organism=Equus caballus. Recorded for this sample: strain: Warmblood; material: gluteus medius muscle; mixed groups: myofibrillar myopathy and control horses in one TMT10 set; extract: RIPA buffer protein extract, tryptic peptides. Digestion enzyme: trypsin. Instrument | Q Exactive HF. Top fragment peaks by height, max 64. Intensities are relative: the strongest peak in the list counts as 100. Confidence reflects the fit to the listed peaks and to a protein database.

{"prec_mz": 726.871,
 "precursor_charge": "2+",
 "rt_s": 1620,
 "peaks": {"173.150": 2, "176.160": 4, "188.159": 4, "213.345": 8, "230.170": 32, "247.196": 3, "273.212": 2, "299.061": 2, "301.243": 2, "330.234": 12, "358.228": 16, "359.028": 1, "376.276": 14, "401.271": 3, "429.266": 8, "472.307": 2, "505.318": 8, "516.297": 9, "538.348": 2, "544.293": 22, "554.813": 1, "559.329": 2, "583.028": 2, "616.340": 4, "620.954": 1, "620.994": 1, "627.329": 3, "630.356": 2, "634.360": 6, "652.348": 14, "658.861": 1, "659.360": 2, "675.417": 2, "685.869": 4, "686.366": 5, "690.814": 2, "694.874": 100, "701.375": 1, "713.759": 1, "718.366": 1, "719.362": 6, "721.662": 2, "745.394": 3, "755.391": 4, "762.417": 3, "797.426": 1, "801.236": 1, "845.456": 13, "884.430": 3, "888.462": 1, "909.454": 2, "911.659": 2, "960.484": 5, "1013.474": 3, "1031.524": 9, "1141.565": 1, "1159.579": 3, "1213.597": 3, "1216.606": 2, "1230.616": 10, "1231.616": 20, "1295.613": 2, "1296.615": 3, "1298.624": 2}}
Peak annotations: 230.170 cleaved tag; 330.234 a1; 358.228 b1; 376.276 y1; 401.271 a2; 429.266 b2; 505.318 y2; 516.297 a3; 544.293 b3; 627.329 b4-CH4SO; 634.360 y3; 694.874 prec-CH4SO 2+; 718.366 prec-NH3 2+; 745.394 y4-NH3; 755.391 b5-CH4SO; 762.417 y4; 845.456 y5-CH4SO; 884.430 b6-CH4SO; 909.454 y5; 960.484 y6-CH4SO; 1013.474 b7-CH4SO; 1031.524 y7-CH4SO
Sequence: (+229.16)-QADM(+15.99)QEEK(+229.16)
Chance of being right: 99%
Bond coverage: 7 of 7
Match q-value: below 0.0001
Species: Equus caballus
Neutral mass: 1451.727 Da
Stretches of unproven order: none